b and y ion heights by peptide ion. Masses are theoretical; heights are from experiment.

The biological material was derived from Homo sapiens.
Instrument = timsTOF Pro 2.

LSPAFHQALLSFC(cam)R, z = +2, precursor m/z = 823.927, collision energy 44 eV
516.282 684 (b5)
569.250 999 (y4)
781.399 731 (b7)
795.418 546 (y6)
866.455 333 (y7)
994.514 574 (y8)
1078.604 527 (b10)
1131.573 694 (y9)

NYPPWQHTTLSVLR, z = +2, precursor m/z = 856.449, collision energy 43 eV
587.388 761 (y5)
658.298 999 (b5)
789.483 939 (y7)
926.542 690 (y8)
1054.600 416 (y9)
1337.732 666 (y11)
1434.785 428 (y12)

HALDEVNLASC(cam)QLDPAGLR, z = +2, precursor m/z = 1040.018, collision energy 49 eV
209.103 626 (b2)
322.187 401 (b3)
437.214 359 (b4)
513.314 569 (y5)
566.257 53 (b5)
779.368 999 (b7)
892.452 674 (b8)
963.489 48 (b9)
1029.515 153 (y9)
1451.695 129 (b13)

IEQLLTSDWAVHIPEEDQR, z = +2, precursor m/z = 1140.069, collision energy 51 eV
303.178 350 (y2)
371.193 318 (b3)
418.204 360 (y3)
484.277 198 (b4)
547.247 457 (y4)
597.361 928 (b5)
773.342 999 (y6)
886.427 302 (y7)
900.467 230 (b8)
1023.485 198 (y8)
1122.554 221 (y9)
1193.591 396 (y10)
1393.711 101 (b12)
1506.795 240 (b13)
1581.729 182 (y13)
1682.777 285 (y14)